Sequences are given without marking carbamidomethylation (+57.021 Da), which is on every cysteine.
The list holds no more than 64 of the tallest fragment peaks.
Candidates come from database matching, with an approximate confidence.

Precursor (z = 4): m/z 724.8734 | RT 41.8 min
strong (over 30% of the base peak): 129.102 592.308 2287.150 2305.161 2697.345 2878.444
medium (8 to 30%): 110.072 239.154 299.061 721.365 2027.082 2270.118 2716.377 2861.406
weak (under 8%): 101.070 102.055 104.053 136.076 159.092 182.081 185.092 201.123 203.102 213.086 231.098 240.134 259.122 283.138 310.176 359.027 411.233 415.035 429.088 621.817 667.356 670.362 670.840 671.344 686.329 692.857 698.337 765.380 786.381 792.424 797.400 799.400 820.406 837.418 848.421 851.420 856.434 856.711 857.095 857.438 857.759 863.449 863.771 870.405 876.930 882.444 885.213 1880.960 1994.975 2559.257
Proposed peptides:
- ETMKEQGVLKDFLKNHKYDPGQKY (prob. 0.90)
Mods: none
Calculated monoisotopic mass: 2895.4589 Da
Mass error: +1.9 ppm
Intensity explained: 44%
Protein: Gastricsin (Pgc, Q9D7R7)
Taxon: Mus musculus
Observed mass: 2895.464 Da
Residues the ladder does not order: E1-T2, M3-L9, D11-K17, Y18-D19, P20-G21
Peak assignments: {"182.08": "y1", "310.18": "y2", "592.31": "y5", "870.41": "y7", "876.93": "y14++", "1880.96": "y15", "231.10": "b2", "2027.08": "b17", "2305.16": "b19", "820.41": "b21+++", "213.09": "b2-H2O", "2287.15": "b19-H2O", "2697.35": "b23-H2O", "102.06": "a1", "203.10": "a2", "283.14": "internal PGQ", "411.23": "internal PGQK", "101.07": "immonium Q", "104.05": "immonium M", "110.07": "immonium H", "136.08": "immonium Y"}

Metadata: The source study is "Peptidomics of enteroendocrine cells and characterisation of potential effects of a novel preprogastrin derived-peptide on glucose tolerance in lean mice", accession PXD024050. Sample organism: Mus musculus. Sample preparation did not include digestion with a protease. MS instrument: Q Exactive.